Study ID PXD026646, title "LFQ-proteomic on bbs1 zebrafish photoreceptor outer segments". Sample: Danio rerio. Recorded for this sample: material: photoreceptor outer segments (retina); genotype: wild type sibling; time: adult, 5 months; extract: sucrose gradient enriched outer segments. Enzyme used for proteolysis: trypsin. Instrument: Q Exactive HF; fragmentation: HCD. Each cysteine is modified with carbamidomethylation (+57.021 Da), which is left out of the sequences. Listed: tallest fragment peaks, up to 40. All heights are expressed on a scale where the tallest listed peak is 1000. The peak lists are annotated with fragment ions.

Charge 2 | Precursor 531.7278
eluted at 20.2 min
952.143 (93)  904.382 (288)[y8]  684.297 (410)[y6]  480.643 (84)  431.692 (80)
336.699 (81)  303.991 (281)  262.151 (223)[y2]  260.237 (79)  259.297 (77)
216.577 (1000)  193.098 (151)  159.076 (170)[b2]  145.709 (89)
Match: SAGYGYSDSR 90%
Chemical formula: C44H63N13O18; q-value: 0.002; Protein: A kinase (PRKA) anchor protein 8-like (akap8l, A0A0H2UKW6); Location: 121-130; Taxon: Danio rerio; Precursor neutral mass: 1061.441 Da; Order not shown by the fragments: S1-A2, G3-Y4, G5-D8, S9-R10